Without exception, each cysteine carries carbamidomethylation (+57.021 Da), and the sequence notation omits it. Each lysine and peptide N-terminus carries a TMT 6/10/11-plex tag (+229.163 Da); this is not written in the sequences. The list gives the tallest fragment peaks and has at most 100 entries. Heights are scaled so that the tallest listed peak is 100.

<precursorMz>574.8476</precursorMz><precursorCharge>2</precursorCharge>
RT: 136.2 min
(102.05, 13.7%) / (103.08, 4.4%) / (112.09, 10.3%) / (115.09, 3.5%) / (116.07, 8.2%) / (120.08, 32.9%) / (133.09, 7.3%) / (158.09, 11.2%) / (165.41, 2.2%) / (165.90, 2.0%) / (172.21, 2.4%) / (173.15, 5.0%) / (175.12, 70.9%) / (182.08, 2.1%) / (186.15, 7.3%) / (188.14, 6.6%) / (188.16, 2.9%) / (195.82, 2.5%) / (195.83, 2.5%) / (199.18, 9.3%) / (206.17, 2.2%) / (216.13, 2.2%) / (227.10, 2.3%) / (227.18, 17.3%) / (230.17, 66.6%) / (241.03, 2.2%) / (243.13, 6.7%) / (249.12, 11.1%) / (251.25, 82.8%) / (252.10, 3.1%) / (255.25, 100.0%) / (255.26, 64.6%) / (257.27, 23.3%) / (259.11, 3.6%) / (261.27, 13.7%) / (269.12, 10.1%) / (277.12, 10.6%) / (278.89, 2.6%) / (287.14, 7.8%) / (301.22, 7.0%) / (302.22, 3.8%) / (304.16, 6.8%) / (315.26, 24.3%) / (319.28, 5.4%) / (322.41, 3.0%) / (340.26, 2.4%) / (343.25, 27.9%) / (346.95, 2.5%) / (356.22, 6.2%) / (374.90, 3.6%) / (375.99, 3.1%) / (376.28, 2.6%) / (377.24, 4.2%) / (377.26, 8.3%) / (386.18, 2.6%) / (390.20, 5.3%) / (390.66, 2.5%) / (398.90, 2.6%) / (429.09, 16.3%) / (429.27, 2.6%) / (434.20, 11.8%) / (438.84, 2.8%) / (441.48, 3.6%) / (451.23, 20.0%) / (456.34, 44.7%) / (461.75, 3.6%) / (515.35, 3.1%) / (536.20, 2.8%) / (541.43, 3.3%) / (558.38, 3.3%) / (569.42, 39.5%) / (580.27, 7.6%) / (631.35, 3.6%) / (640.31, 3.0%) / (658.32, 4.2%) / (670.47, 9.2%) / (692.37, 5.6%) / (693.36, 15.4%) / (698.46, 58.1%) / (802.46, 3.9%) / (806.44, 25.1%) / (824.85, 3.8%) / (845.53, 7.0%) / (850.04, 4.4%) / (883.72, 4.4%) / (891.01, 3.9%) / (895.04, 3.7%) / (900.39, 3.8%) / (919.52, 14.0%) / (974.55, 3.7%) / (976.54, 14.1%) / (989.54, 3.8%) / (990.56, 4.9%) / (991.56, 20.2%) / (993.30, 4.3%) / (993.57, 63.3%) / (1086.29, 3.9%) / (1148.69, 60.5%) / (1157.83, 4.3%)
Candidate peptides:
1. LLLEFER (confidence 99%)
Formula: C51[13C]4H90N11[15N]O14
Calculated mass: 1147.6804 Da
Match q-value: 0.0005
Source protein: Urocanate hydratase (A0A3Q2CGQ3)
Protein positions: 325-331
Order not shown by the fragments: none
Peaks accounted for: {"y1": 175.12, "y2": 304.16, "y3": 451.23, "y4": 580.27, "y5": 693.36, "y6": 806.44, "b1": 343.25, "b2": 456.34, "b3": 569.42, "b4": 698.46, "b5": 845.53, "y1-17": 158.09, "y2-17": 287.14, "y3-17": 434.20, "a1": 315.26, "a3": 541.43, "a4": 670.47, "parent": 1148.69, "int(LLE)": 356.22, "int(LEF)": 390.20, "E immonium": 102.05, "R-17 immonium": 112.09, "F immonium": 120.08, "intact tag": 230.17}

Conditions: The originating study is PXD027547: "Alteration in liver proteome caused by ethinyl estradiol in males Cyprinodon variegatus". The sample was obtained from Cyprinodon variegatus. Conditions of this sample: run type: fraction series; material: liver; sex: male; TMT mix: 5 ethinyl estradiol 100 ng/L pools and 5 solvent control (DMSO) pools; time: 7 days exposure. For digestion, trypsin was used. Note that the instrument was LTQ Orbitrap Elite.